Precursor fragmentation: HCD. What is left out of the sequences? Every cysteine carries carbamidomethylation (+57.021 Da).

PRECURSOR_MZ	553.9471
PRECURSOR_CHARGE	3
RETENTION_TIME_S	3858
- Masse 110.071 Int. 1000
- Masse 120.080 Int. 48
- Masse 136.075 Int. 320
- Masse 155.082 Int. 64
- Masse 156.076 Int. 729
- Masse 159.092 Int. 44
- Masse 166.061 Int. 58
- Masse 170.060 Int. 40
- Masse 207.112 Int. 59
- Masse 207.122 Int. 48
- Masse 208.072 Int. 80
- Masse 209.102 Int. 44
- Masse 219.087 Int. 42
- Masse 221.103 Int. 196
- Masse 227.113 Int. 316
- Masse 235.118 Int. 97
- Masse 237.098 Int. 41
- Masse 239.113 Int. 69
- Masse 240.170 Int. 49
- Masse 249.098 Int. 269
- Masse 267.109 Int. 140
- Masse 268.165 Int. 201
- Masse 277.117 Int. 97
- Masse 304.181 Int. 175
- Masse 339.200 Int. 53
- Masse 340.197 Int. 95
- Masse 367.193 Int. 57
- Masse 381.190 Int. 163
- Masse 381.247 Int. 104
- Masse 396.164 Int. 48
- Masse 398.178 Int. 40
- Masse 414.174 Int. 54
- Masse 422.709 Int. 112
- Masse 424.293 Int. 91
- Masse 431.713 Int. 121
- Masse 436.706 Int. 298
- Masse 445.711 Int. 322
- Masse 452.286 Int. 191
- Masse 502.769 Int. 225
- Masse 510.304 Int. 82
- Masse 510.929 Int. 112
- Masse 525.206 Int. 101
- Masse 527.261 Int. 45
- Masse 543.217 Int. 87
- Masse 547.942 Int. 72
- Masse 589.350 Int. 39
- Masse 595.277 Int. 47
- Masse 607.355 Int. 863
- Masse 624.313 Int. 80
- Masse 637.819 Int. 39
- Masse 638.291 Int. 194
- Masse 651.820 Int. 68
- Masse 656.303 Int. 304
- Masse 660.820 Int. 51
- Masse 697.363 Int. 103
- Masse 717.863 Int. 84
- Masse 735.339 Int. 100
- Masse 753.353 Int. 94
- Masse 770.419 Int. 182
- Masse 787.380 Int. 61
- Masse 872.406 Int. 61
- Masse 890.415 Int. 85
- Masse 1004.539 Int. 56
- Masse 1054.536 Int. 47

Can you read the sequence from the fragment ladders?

Precursor neutral mass is 1658.819 Da (m/z 553.9471, charge state 3+).

y series (read from the C-terminus; start 19.018, water plus a proton):
y1 156.076: +137.058 = H
y2 227.113: +71.037 = A
y3 340.197: +113.084 = L/I
y5 510.304: +170.107 = a gap consistent with A + V, or G + L/I
y6 607.355: +97.051 = P
y7 770.419: +163.064 = Y
y9 1004.539: +234.120 = a gap consistent with A + Y, or F + S, or H + P
Last y -> MH+ (whole peptide): 655.29 = an unresolved gap

Series: b; read from: N-terminus; start: a proton (1.007):
b2 267.109: +266.102 = a gap consistent with E + H
b3 414.174: +147.065 = F
b4 543.217: +129.043 = E
b5 656.303: +113.086 = L/I
b6 753.353: +97.050 = P
b7 890.415: +137.062 = H

These singly charged ions give only part of the sequence: (266.102 Da)FELPHYP(170.107 Da)LAH. Mass does not tell L from I, so L stands for either.

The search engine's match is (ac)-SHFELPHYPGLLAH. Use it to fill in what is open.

266.102 = (ac)-SH (calculated 266.102)
170.107 = GL (calculated 170.106)
Calculated mass 1658.821 Da; observed 1658.819 Da.

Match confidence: confident, 99%
Fragment assignments: 110.07 [imm(H)]; 120.08 [imm(F)]; 136.08 [imm(Y)]; 155.08 [int PG]; 156.08 [y1]; 207.12 [int PH-CO]; 209.10 [y2-H2O]; 227.11 [y2]; 235.12 [int PH]; 239.11 [a2]; 249.10 [b2-H2O]; 267.11 [b2]; 268.17 [int PGL]; 277.12 [int FE]; 304.18 [y6++]; 340.20 [y3]; 381.25 [int PGLL]; 396.16 [b3-H2O]; 414.17 [b3]; 436.71 [b7-H2O++]; 445.71 [b7++]; 452.29 [int PGLLA]; 502.77 [y9++]; 510.30 [y5]; 510.93 [y13+++]; 525.21 [b4-H2O]; 527.26 [int HFEL]; 543.22 [b4]; 547.94 [precursor-H2O+++]; 595.28 [b10-H2O++]; 607.36 [y6]; 638.29 [b5-H2O]; 651.82 [b11-H2O++]; 656.30 [b5]; 660.82 [b11++]; 697.36 [y12++]; 735.34 [b6-H2O]; 753.35 [b6]; 770.42 [y7]; 872.41 [b7-H2O]; 890.42 [b7]; 1004.54 [y9]